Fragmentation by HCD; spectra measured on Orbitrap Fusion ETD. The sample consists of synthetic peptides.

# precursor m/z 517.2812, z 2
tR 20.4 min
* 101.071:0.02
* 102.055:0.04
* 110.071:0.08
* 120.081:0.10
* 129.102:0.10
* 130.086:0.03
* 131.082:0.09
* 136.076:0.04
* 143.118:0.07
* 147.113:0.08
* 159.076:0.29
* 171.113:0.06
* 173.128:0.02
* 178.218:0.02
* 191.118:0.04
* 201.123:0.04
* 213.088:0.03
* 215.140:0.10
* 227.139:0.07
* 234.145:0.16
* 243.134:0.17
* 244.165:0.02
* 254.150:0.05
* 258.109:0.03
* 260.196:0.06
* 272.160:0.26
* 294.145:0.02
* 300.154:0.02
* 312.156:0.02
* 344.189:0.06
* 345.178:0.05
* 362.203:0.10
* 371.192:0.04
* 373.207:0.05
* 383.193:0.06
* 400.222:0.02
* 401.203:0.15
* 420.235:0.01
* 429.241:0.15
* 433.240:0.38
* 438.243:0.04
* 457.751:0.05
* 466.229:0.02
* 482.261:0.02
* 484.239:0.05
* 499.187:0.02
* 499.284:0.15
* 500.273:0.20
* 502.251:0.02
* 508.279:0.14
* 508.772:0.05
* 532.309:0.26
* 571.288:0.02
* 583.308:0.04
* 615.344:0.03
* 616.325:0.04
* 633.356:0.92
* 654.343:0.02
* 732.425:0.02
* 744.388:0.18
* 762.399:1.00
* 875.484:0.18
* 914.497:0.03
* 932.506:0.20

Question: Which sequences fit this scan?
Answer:
#1 TGLETVAQSK (prob. 99%)

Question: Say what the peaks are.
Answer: {"imm Q": 101.071, "imm E": 102.055, "y1-H2O": 129.102, "y1-NH3": 130.086, "a2": 131.082, "internal GL-CO": 143.118, "y1": 147.113, "b2": 159.076, "internal GL": 171.113, "internal TV-CO": 173.128, "internal TV": 201.123, "internal LE-CO": 215.140, "y2": 234.145, "internal LE": 243.134, "a3": 244.165, "b3-H2O": 254.150, "b3": 272.160, "internal GLE": 300.154, "y3-H2O": 344.189, "y3-NH3": 345.178, "y3": 362.203, "a4": 373.207, "b4-H2O": 383.193, "internal TVAQ": 400.222, "b4": 401.203, "y8-H2O^2": 429.241, "y4": 433.240, "y8^2": 438.243, "y9-H2O^2": 457.751, "b5-H2O": 484.239, "b5": 502.251, "precursor-H2O^2": 508.279, "precursor-H2O^2 13C": 508.772, "y5": 532.309, "b6-H2O": 583.308, "y6-H2O": 615.344, "y6-NH3": 616.325, "y6": 633.356, "b7-H2O": 654.343, "y7-H2O": 744.388, "y7": 762.399, "y8": 875.484, "y9-H2O": 914.497, "y9": 932.506}

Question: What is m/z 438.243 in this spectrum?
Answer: It is y8^2 at m/z 438.243: the last 8 residues (LETVAQSK), charge 2+.